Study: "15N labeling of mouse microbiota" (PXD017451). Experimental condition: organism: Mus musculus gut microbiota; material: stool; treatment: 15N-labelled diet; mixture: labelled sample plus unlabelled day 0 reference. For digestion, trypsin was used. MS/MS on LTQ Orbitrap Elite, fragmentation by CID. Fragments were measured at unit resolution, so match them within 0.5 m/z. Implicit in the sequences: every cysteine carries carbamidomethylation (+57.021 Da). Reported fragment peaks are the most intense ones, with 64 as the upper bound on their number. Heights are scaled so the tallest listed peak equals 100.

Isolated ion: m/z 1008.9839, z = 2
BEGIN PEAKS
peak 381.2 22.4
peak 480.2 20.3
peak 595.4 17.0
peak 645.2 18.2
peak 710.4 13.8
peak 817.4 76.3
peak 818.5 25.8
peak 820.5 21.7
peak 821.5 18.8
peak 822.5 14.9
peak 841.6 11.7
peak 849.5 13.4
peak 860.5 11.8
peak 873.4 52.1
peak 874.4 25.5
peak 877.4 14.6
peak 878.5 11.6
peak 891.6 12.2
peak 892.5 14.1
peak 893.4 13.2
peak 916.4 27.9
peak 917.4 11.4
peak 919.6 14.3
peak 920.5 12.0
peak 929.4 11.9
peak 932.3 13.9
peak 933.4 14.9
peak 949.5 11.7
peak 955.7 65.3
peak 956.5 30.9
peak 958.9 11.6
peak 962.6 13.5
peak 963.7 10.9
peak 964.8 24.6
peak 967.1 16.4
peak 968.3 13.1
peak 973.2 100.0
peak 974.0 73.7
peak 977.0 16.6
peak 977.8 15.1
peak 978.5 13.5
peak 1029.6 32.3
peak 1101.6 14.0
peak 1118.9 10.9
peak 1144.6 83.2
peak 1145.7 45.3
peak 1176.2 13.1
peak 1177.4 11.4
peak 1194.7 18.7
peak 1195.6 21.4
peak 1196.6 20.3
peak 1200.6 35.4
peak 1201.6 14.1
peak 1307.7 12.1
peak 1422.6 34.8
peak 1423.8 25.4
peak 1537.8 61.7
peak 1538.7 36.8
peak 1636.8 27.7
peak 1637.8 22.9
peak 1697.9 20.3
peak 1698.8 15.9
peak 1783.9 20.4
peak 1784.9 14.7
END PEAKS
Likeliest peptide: YRPVEGDVLDYDDVYAK, 99%
PTMs: none; Molecular formula: C91H133N21O31; Order not shown by the fragments: Y1-R2, P3-E5, G6-D7, Y15-K17
Ion assignments: 381.2 = y3; 480.2 = y4; 595.4 = y5; 645.2 = b5; 710.4 = y6; 817.4 = b7; 818.5 = b7+i; 849.5 = y15^2; 873.4 = y7; 874.4 = y7+i; 916.4 = b8; 917.4 = b8+i; 1029.6 = b9; 1101.6 = y9; 1144.6 = b10; 1145.7 = b10+i; 1200.6 = y10; 1201.6 = y10+i; 1307.7 = b11; 1422.6 = b12; 1423.8 = b12+i; 1537.8 = b13; 1538.7 = b13+i; 1636.8 = b14; 1637.8 = b14+i; 1697.9 = y15; 1698.8 = y15+i